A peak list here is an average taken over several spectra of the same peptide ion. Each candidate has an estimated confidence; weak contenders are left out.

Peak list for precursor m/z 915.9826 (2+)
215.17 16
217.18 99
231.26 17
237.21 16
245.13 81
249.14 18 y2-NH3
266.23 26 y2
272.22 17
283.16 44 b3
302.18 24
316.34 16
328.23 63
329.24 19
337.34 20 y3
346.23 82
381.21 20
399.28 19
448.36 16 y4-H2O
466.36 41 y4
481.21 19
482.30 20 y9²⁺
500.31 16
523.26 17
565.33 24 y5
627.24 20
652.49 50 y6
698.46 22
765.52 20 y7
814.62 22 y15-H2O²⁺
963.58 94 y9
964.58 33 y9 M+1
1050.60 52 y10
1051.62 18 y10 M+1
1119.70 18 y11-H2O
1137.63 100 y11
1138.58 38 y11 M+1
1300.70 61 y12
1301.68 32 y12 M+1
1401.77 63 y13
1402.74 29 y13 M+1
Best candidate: NAPFTYSSPTLSVEAL(+6.02)K, almost certain, 99%
Chemical formula: C77[13C]6H129N19O27
Calculated monoisotopic mass: 1829.9507 Da
From protein: Glycogen phosphorylase (glgP, P0AC86)
Position in protein: 2-18
Stretches of unproven order: N1-P3, P9-T10, L16-K17

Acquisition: The specimen is from Escherichia coli. The spectra were recorded with HCD fragmentation. Low-resolution MS/MS; allow 0.5 m/z on fragment masses.